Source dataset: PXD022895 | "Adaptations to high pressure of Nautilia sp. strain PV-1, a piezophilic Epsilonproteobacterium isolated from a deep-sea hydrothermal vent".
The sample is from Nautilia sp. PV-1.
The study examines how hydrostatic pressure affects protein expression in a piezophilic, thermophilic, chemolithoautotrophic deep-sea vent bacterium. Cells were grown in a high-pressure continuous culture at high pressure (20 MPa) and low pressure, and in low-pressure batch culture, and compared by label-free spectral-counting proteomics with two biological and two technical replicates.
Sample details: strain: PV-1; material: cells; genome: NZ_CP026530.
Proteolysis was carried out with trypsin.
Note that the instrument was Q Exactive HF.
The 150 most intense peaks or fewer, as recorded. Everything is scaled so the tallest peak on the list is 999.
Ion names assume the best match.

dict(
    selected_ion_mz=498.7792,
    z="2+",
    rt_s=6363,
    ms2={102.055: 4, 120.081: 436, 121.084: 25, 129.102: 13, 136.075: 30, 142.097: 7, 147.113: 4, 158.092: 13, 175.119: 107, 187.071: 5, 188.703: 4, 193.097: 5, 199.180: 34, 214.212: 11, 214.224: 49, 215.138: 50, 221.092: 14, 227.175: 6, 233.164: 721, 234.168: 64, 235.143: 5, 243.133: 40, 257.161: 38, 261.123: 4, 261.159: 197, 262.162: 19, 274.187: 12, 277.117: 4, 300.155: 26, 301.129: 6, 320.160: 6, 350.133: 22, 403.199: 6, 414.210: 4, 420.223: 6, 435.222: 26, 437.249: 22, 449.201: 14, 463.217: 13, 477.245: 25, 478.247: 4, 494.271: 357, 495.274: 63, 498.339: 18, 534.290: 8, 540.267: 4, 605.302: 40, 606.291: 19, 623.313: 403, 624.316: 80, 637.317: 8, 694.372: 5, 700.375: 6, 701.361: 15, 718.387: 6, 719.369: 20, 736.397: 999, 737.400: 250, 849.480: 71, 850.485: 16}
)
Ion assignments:
* 175.119 = y1
* 274.187 = y2
* 437.249 = y3
* 494.271 = y4
* 623.313 = y5
* 736.397 = y6
* 849.480 = y7
* 261.159 = b2
* 158.092 = y1-NH3
* 257.161 = y2-NH3
* 420.223 = y3-NH3
* 477.245 = y4-NH3
* 605.302 = y5-H2O
* 606.291 = y5-NH3
* 718.387 = y6-H2O
* 719.369 = y6-NH3
* 233.164 = a2
* 187.071 = int EG
* 193.097 = int GY-CO
* 199.180 = int II-CO
* 215.138 = int IE-CO
* 221.092 = int GY
* 227.175 = int II
* 243.133 = int IE
* 300.155 = int IEG
* 320.160 = int GYV
* 350.133 = int EGY
* 449.201 = int EGYV
* 463.217 = int IEGY
* 102.055 = Imm-E
* 120.081 = Imm-F
* 136.075 = Imm-Y
* 121.084 = Imm-F isotope
* 234.168 = a2 isotope
* 262.162 = b2 isotope
* 478.247 = y4-NH3 isotope
* 495.274 = y4 isotope
* 624.316 = y5 isotope
* 737.400 = y6 isotope
* 850.485 = y7 isotope
Putative IDs:
#1 FIIEGYVR	near certain, 99%
Molecular formula: C48H73N11O12
Calculated monoisotopic mass: 995.5440 Da
Share of listed intensity explained: 95%
From protein: Argininosuccinate synthase (argG, B9LA09)
Location: 390-397
Measured neutral mass: 995.544 Da